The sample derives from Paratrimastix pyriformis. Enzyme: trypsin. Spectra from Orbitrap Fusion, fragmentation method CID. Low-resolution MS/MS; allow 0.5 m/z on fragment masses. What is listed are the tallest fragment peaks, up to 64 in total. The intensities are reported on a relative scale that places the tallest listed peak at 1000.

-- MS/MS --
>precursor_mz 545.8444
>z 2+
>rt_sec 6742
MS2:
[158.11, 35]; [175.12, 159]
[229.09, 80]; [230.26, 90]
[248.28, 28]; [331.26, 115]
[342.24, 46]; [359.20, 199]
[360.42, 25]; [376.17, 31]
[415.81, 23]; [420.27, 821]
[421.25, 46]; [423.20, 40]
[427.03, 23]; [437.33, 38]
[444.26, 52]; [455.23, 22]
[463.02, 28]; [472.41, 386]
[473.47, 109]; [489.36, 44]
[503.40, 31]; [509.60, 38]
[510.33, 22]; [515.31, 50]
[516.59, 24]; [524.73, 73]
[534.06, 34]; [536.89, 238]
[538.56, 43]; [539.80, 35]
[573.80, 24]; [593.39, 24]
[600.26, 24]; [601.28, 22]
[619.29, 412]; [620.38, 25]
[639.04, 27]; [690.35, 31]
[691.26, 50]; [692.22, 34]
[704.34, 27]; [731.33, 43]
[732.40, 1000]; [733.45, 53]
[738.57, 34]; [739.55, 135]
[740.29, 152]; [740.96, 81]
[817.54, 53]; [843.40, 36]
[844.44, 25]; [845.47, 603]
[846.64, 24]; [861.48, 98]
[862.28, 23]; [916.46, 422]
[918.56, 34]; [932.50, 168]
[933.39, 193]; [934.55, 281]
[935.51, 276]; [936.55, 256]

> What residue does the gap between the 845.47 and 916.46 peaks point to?
Here the gap is 70.99, a match for alanine (A) with its residue mass of 71.04.

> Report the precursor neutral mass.
The value is 1089.674 Da, the product of (m/z − 1.00728) and 2.

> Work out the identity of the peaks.
y1-NH3 = 158.11 | y1 = 175.12 | y2-NH3 = 229.09 | a1 = 331.26 | y3-NH3 = 342.24 | y3 or b1 = 359.20 | a2 = 444.26 | y4 = 472.41 | y4 isotope = 473.47 | p-H2O(2+) = 536.89 | b3 or y5 = 619.29 | y6 = 732.40 | y6 isotope = 733.45 | b5 = 845.47 | b5 isotope = 846.64 | b6 = 916.46

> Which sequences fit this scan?
[TMT6plex]-ELFLLAR (confidence 0.99)